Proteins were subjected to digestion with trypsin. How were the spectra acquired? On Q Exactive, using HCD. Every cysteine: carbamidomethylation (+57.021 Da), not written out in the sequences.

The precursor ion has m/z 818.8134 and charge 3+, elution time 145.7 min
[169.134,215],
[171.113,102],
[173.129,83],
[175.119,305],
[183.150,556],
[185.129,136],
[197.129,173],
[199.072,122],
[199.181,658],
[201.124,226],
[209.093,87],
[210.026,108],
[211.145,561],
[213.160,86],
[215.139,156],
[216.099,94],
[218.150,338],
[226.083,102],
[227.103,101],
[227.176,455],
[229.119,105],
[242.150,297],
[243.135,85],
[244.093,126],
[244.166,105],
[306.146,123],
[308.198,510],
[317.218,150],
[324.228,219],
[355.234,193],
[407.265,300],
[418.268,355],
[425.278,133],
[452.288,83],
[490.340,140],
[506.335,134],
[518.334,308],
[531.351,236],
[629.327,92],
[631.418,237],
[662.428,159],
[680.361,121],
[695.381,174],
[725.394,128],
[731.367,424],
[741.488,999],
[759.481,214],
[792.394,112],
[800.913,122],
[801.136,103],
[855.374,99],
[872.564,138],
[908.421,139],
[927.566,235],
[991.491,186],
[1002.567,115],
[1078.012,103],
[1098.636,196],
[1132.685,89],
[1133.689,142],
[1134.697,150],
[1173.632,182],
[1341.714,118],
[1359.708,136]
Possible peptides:
- LLQPPLPILQNEGNWPLLTVAK (firm)
Elemental formula: C116H188N28O30; Calculated mass: 2453.4046 Da; Error: +5.6 ppm; Matched intensity: 47%; Backbone bonds with an ion: 14 of 21; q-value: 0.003; Observed mass: 2453.418 Da; Order taken from the database: P5-L6, L9-Q10, N11-E12, G13-N14, P16-L17, A21-K22
Peak assignments: 199.181 (a2); 201.124 (y2-NH3); 218.150 (y2); 227.176 (b2); 308.198 (internal PPL); 317.218 (y3); 324.228 (internal LPI); 355.234 (b3); 418.268 (y4); 425.278 (internal PLLT); 452.288 (b4); 518.334 (internal PPLPI); 531.351 (y5); 631.418 (internal PPLPIL); 662.428 (b6); 741.488 (y7); 759.481 (b7); 872.564 (b8); 927.566 (y8); 1098.636 (y10); 1341.714 (y12)